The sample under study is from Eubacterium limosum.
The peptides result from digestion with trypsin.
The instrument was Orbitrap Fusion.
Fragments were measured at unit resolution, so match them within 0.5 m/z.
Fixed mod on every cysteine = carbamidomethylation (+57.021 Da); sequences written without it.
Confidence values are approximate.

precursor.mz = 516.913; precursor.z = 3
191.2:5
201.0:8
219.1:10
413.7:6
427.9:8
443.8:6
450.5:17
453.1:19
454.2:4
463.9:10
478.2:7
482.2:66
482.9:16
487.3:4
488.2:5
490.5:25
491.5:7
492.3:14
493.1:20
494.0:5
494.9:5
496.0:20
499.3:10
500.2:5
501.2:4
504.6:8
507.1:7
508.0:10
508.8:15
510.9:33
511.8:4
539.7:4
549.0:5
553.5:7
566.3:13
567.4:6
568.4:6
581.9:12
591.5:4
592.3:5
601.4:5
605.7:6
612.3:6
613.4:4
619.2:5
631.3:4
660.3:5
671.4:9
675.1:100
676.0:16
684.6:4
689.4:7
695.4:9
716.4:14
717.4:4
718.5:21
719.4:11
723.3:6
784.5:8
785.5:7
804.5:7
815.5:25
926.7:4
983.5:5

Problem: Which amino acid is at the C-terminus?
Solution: It is arginine (R).

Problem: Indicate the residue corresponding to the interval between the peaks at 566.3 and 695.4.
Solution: Measured gap 129.1 versus residue mass 129.0: a match to glutamate (E).

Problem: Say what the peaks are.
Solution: b2 at 201.0, y10^3+ at 450.5, y3 at 453.1, y3 isotope at 454.2, b8^2+ at 492.3, precursor-H2O^3+ at 510.9, y4 at 566.3, y4 isotope at 567.4, y9^2+ at 581.9, y10^2+ at 675.1, y5 at 695.4, y11^2+ at 718.5, b6-H2O at 723.3, b8 at 983.5

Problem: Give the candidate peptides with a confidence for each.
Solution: LSWGHCLEIYDR
Probability correct: 99%

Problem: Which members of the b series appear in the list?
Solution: b2 and b8.